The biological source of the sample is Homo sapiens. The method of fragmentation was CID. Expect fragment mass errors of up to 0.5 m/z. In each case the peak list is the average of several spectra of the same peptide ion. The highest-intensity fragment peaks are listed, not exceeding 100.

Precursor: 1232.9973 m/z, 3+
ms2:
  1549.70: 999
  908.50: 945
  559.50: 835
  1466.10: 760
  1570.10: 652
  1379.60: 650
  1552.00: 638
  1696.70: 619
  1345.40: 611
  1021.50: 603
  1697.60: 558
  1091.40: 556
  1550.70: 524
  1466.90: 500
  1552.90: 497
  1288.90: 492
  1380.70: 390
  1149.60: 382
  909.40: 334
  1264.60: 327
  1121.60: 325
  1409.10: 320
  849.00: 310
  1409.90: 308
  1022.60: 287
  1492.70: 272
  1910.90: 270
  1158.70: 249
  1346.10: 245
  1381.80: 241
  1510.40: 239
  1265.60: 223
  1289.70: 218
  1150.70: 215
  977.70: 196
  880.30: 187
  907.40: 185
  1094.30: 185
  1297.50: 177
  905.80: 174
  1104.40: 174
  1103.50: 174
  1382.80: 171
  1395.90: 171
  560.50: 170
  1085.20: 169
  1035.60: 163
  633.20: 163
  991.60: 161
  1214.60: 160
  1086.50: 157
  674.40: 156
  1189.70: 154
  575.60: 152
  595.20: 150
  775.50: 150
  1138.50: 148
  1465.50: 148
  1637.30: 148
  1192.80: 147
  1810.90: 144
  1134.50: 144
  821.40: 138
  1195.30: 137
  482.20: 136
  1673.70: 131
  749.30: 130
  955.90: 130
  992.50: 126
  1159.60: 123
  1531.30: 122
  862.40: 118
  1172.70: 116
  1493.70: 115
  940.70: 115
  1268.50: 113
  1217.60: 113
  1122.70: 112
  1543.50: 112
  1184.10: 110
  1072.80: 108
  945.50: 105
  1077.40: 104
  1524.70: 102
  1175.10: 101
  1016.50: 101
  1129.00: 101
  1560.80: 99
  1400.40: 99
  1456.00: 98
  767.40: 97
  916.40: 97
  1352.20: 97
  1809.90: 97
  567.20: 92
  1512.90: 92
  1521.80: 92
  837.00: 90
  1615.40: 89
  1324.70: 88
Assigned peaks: y(5) at 559.50 | y(6) at 674.40 | y(7) at 821.40 | y(8) at 908.50 | y(9) at 1021.50 | y(10) at 1149.60 | y(11) at 1264.60 | y(12) at 1379.60 | y(13) at 1492.70 | y(14) at 1549.70 | y(14) 2+ at 775.50 | y(15) at 1696.70 | y(15) 2+ at 849.00 | y(16) at 1809.90 | y(16) 2+ at 905.80 | y(17) at 1910.90 | y(17) 2+ at 955.90 | y(20) 2+ at 1158.70 | y(22) 2+ at 1288.90 | y(23) 2+ at 1345.40 | y(24) 2+ at 1409.10 | y(25) 2+ at 1466.10 | y(25) 3+ at 977.70 | y(27) 2+ at 1552.00 | y(28) 3+ at 1072.80 | y(29) 2+ at 1637.30 | b(5) at 482.20 | b(6) at 595.20 | b(8) at 767.40 | b(9) at 880.30 | b(11) at 1121.60 | b(15) at 1673.70 | b(28) 2+ at 1570.10 | b(32) 3+ at 1175.10 | b(8)-H2O at 749.30 | b(9)-H2O at 862.40 | b(28)-H2O 2+ at 1560.80 | y(19) 2+ or b(20)-H2O 2+ at 1094.30 | b(11)-H2O or b(20) 2+ at 1103.50 | b(12)-NH3 or b(22) 2+ at 1217.60 | y(5) M+1 at 560.50 | y(8) M+1 at 909.40 | y(9) M+1 at 1022.60 | b(11) M+1 at 1122.70 | y(10) M+1 at 1150.70 | y(11) M+1 at 1265.60 | y(12) M+1 at 1380.70 | y(13) M+1 at 1493.70 | y(14) M+1 at 1550.70 | y(15) M+1 at 1697.60
First choice: Q[Gln->pyro-Glu]ALEGLGDLKLLFEYLTLFGIDDKISFDLSLAR, 99%
Mods: cyclisation to pyroglutamate on Q1; Chemical formula: C173H270N38O51; Protein: Histidine--tRNA ligase, cytoplasmic (HARS1, P12081); Protein positions: 294-326; Species: Homo sapiens; Residues the ladder does not order: Q1-E4, G7-D8, L12-F13, E14-Y15, L29-A32